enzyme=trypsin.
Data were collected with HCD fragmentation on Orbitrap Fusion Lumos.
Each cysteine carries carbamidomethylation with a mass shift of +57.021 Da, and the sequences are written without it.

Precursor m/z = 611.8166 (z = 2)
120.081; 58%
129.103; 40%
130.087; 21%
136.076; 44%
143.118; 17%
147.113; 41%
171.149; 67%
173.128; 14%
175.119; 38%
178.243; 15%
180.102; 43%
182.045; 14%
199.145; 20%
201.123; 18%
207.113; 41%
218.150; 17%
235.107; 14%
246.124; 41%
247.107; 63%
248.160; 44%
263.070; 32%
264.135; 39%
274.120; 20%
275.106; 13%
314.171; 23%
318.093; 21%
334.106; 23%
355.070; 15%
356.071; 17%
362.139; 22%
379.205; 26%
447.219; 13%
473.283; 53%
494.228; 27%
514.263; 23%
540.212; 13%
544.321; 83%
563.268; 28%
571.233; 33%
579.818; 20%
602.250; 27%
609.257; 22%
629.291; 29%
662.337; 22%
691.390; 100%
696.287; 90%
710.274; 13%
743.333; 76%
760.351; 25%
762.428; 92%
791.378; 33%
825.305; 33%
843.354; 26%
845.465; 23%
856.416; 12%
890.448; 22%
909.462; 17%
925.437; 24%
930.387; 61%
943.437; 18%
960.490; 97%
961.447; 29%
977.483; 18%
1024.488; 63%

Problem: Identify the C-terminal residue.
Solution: Residue: arginine (R).

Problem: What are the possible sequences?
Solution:
#1 VVDM(ox)AFAGGLAR | secure, 99%

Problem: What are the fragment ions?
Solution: 175.119 (y1) | 473.283 (y5) | 544.321 (y6) | 691.390 (y7) | 762.428 (y8) | 909.462 (y9) | 1024.488 (y10) | 199.145 (b2) | 314.171 (b3) | 977.483 (b10) | 845.465 (y9-CH4SO) | 960.490 (y10-CH4SO) | 171.149 (a2) | 579.818 (p-CH4SO 2+) | 334.106 (DM(ox)A internal) | 362.139 (VDM(ox) internal) | 120.081 (imm. F)

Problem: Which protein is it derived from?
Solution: Glutamate synthase (NADPH) GltB2 subunit (Moth_1179, Q2RJ96), residues 381 to 392 (not unique: other genes encoding it, 3).